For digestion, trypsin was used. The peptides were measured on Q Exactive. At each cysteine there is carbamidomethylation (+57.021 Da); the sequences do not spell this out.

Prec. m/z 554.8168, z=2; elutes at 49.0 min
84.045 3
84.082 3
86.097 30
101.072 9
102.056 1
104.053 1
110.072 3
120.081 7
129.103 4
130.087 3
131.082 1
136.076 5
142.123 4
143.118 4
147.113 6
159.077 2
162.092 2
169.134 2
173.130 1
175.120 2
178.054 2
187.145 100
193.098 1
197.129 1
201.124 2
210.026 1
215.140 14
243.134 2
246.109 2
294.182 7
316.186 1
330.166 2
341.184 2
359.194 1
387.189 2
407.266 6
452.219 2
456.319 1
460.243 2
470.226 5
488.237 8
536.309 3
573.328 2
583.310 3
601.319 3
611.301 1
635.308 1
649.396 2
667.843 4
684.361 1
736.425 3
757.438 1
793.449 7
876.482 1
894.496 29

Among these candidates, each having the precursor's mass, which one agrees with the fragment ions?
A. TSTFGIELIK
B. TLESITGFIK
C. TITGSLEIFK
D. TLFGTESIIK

Answer: C

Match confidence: confident
Labelled peaks:
mz,ion
187.145,a2
86.097,imm L/I
894.496,y8
215.140,b2
793.449,y7
294.182,y2
120.081,imm F
407.266,y3
147.113,y1
129.103,y1-H2O
536.309,y4
84.082,imm K-NH3
736.425,y6
84.045,imm E-H2O
130.087,y1-NH3
387.189,int(GSLE)
246.109,int(TGS)
243.134,int(LE)
330.166,int(SLE)
649.396,y5
159.077,int(TG)
460.243,b5
201.124,int(SL)
573.328,b6
359.194,int(ITGS)
173.130,int(SL-CO)
684.361,b7-H2O
197.129,b2-H2O
316.186,b3
131.082,int(TG-CO)
876.482,y8-H2O
102.056,imm E